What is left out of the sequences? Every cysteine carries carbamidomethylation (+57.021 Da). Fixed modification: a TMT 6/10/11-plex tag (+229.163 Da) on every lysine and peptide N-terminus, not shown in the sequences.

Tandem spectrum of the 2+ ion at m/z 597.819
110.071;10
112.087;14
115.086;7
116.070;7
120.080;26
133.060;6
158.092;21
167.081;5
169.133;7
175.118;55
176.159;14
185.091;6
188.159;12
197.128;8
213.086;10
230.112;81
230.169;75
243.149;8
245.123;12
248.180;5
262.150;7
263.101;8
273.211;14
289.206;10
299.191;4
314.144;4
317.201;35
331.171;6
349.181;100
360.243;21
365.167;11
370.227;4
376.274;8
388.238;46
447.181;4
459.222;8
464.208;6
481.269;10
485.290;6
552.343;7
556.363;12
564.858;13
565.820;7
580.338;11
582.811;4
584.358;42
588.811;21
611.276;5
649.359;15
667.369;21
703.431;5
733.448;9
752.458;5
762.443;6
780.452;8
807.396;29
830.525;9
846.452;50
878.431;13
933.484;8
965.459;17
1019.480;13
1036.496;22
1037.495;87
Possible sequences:
#1 SAPVFDSSR: high, 99%
Intensity explained: 58%; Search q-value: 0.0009; Source protein: CBS domain-containing protein (NEMVEDRAFT_v1g163878, A7RXK5); Protein's organism: Nematostella vectensis; Observed mass: 1193.623 Da; Order not fixed by the main ion series: none
Peak annotations:
mz,ion
349.181,y3
230.169,intact tag
175.118,y1
846.452,b6
388.238,b2
584.358,b4
317.201,b1
807.396,y7
120.080,Imm-F
588.811,precursor-H2O²⁺
360.243,a2
158.092,y1-NH3
112.087,Imm-R-NH3
878.431,y8
245.123,y2-NH3
556.363,a4
289.206,a1
459.222,internal PVFD
263.101,internal FD
197.128,internal PV
933.484,b7
169.133,internal PV-CO
262.150,y2
331.171,y3-H2O
485.290,b3
464.208,y4
611.276,y5
447.181,y4-NH3
370.227,b2-H2O

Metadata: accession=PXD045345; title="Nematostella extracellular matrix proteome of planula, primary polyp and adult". The sample was sourced from Nematostella vectensis. Recorded for this sample: material: decellularized mesoglea (extracellular matrix). Digestion was done with trypsin. Source instrument: Q Exactive.